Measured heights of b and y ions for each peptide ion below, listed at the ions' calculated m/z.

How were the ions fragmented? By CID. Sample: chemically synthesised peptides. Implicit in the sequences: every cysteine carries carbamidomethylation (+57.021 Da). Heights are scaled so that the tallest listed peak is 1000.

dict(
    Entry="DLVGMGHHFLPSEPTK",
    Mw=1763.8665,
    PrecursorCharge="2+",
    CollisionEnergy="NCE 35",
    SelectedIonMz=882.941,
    mz=np.array([328.187,345.213,385.208,474.256,516.249,528.280,554.274,561.288,573.270,596.809,602.800,625.320,658.341,690.840,710.329,719.351,759.364,768.885,771.425,809.888,825.427,847.388,918.493,994.456,1055.552,1107.540,1192.611,1204.593,1249.632,1291.625,1380.673,1420.668,1437.694]),
    I=np.array([20,250,20,30,20,10,10,40,20,30,20,50,1000,70,240,360,40,250,260,70,450,200,230,270,330,960,110,30,180,30,20,380,90]),
    annotation=["b3","y3","b4","y4","b5","y9^2","b10^2","y5","b6","y10^2","b11^2","y11^2","y6","y12^2","b7","y13^2","b14^2","y14^2","y7","b15^2","y15^2","b8","y8","b9","y9","b10","y10","b11","y11","b12","y12","b13","y13"]
)

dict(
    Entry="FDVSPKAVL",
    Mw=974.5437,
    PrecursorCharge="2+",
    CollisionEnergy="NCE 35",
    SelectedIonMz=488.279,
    mz=np.array([231.170,263.103,264.181,302.207,357.231,362.171,373.198,414.745,422.732,430.302,449.203,527.355,614.387,674.351,713.456,745.388,828.483,844.456]),
    I=np.array([40,550,70,20,140,290,30,20,240,30,240,520,750,30,780,160,50,1000]),
    annotation=["y2","b2","y5^2","y3","y7^2","b3","b7^2","y8^2","b8^2","y4","b4","y5","y6","b6","y7","b7","y8","b8"]
)

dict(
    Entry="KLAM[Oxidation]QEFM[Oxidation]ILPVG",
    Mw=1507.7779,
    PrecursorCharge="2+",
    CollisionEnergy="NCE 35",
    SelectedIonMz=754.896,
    mz=np.array([272.160,385.245,498.329,506.236,562.778,588.317,619.320,645.364,667.846,717.360,792.432,864.428,921.475,1011.464,1124.548,1237.632]),
    I=np.array([330,70,20,20,50,40,210,100,170,620,20,50,10,30,140,1000]),
    annotation=["y3","y4","y5","b8^2","b9^2","b5","b10^2","y6","b11^2","b6","y7","b7","y8","b8","b9","b10"]
)

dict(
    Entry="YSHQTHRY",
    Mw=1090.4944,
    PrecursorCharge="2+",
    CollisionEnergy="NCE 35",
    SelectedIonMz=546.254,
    mz=np.array([309.138,338.182,352.677,388.162,421.207,455.718,464.723,475.241,516.220,576.289,617.268,704.347,754.327,841.406,910.428]),
    I=np.array([10,90,40,80,1000,390,370,140,90,310,40,340,40,30,10]),
    annotation=["b5^2","y2","y5^2","b3","y6^2","b7^2","y7^2","y3","b4","y4","b5","y5","b6","y6","b7"]
)

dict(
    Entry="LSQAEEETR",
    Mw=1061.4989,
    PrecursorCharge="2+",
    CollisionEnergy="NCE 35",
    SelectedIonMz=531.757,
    mz=np.array([175.119,201.123,276.167,329.182,400.219,405.209,431.699,475.215,658.304,663.294,734.332,787.347,862.390,888.395,949.422]),
    I=np.array([95,95,311,108,284,257,865,324,68,648,1000,257,351,81,162]),
    annotation=["y1","b2","y2","b3","b4","y3","y7^2","y8^2","b6","y5","y6","b7","y7","b8","y8"]
)

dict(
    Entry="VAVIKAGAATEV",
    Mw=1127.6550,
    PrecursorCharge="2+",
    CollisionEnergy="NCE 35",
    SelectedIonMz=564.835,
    mz=np.array([171.113,247.129,270.181,320.213,348.177,355.732,383.265,391.250,419.214,430.248,441.774,479.782,490.251,506.295,511.360,515.301,547.272,582.397,618.309,639.419,710.456,746.404,781.493,859.488,882.541,958.557,1011.583,1029.594]),
    I=np.array([40,50,170,40,250,20,180,40,100,70,70,400,90,1000,190,210,670,70,170,80,90,340,190,350,190,230,70,20]),
    annotation=["b2","y2","b3","b7^2","y3","b8^2","b4","b9^2","y4","y9^2","b10^2","y10^2","y5","b11^2","b5","y11^2","y6","b6","y7","b7","b8","y8","b9","y9","b10","y10","b11","y11"]
)

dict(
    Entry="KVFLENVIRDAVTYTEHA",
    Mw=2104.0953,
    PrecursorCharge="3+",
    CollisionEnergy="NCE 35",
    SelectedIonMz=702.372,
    mz=np.array([227.114,228.171,375.239,457.204,488.323,550.335,581.778,607.848,617.366,620.267,638.320,643.367,687.854,692.901,721.315,731.409,743.425,744.876,809.397,820.384,824.956,830.477,865.939,875.480,891.421,939.473,943.561,989.007,1006.448,1008.531]),
    I=np.array([40,20,20,30,10,20,20,50,20,50,50,110,30,80,110,10,30,50,70,50,40,20,180,50,30,1000,20,650,20,10]),
    annotation=["y2","b2","b3","y4","b4","b9^2","y10^2","b10^2","b5","y5","y11^2","b11^2","y12^2","b12^2","y6","b6","b13^2","y13^2","y14^2","y7","b14^2","b7","y15^2","b15^2","y8","y16^2","b8","y17^2","y9","b17^2"]
)

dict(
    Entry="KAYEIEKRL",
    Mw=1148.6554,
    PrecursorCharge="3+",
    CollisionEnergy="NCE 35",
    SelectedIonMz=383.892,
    mz=np.array([200.139,208.653,273.174,288.203,303.168,329.716,363.203,394.237,416.298,475.769,492.245,511.287,545.341,605.329,658.425,787.467]),
    I=np.array([59,44,59,59,29,588,29,59,280,1000,88,941,235,15,88,44]),
    annotation=["b2","y3^2","y4^2","y2","b5^2","y5^2","b3","y6^2","y3","y7^2","b4","y8^2","y4","b5","y5","y6"]
)

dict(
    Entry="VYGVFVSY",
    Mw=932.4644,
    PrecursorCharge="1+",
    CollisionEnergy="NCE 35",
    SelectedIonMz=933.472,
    mz=np.array([269.113,320.160,368.182,419.229,515.250,566.297,614.318,665.366,671.340,752.398,834.403]),
    I=np.array([20,40,20,60,120,500,20,1000,60,310,20]),
    annotation=["y2","b3","y3","b4","y4","b5","y5","b6","y6","b7","y7"]
)

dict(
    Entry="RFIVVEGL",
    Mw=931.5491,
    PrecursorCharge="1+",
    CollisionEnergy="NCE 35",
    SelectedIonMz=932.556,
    mz=np.array([304.177,417.261,516.303,615.398,744.440,801.462]),
    I=np.array([10,30,50,110,1000,160]),
    annotation=["b2","b3","y5","b5","b6","b7"]
)